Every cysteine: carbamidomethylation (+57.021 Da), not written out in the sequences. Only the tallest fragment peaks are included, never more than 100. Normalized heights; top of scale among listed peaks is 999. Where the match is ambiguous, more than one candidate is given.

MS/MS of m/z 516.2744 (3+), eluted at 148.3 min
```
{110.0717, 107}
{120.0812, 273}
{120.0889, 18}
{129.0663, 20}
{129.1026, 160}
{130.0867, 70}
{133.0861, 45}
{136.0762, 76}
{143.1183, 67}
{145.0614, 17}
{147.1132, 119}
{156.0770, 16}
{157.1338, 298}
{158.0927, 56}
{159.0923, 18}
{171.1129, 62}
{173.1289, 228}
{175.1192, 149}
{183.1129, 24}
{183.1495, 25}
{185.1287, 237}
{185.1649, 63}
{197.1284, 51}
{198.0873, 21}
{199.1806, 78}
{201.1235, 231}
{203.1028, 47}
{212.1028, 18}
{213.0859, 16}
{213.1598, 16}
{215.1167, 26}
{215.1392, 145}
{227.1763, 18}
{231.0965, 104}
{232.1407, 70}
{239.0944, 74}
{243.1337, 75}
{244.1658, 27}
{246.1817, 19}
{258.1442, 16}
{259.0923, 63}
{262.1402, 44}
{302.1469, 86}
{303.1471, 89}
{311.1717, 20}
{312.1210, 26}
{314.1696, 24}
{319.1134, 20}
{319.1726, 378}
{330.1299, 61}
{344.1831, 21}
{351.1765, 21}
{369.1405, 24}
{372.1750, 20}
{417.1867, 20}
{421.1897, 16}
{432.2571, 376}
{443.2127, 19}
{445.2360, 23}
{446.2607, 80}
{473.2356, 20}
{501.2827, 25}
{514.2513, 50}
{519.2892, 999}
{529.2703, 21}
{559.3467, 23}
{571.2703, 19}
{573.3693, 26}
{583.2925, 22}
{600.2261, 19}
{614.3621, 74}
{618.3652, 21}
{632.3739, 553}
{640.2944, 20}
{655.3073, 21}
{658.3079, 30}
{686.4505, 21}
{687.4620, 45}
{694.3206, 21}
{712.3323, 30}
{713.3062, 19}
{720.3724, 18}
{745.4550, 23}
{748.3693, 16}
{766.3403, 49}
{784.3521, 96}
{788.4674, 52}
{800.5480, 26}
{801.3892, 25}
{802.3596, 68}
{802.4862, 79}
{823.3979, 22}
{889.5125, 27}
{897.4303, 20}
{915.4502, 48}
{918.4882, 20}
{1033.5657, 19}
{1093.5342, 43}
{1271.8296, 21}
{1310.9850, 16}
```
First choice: ALEEAGSSGILSLSGR
Confidence: 99%
PTMs: none | Monoisotopic mass: 1545.7999 Da | Error: +1.0 ppm | Source protein: Leucine-rich repeat and calponin homology domain-containing protein 2 (LRCH2, Q5VUJ6) | Neutral mass: 1545.801 Da | Residues whose order the peaks leave open: A1-L2
Ion assignments: y1 175.1192; y2 232.1407; y3 319.1726; y4 432.2571; y5 519.2892; y6 632.3739; y7 745.4550; y8 802.4862; y9 889.5125; y11 1033.5657; b2 185.1287; b3 314.1696; b4 443.2127; b5 514.2513; b6 571.2703; b7 658.3079; b9 802.3596; b10 915.4502; y1-NH3 158.0927; y2-NH3 215.1167; y3-NH3 302.1469; y5-H2O 501.2827; y6-H2O 614.3621; b7-H2O 640.2944; b9-H2O 784.3521; b10-H2O 897.4303; a2 157.1338; int. AG 129.0663; int. GI-CO 143.1183; int. GS 145.0614; int. GI 171.1129; int. LS-CO 173.1289; int. LS-H2O 183.1129; int. IL-CO 199.1806; int. LS 201.1235; int. LE-CO 215.1392; int. IL 227.1763; int. EE-CO 231.0965; int. LE 243.1337; int. SGI 258.1442; int. EE 259.0923; int. EEA-H2O 312.1210; int. EEA 330.1299; int. LEE 372.1750

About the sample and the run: The sample derives from Homo sapiens. Conditions of this sample: strain: HEK293T; material: cells; method: Q Exactive, data-dependent MS/MS. Proteolytic enzyme: trypsin. Peptides were fragmented with HCD.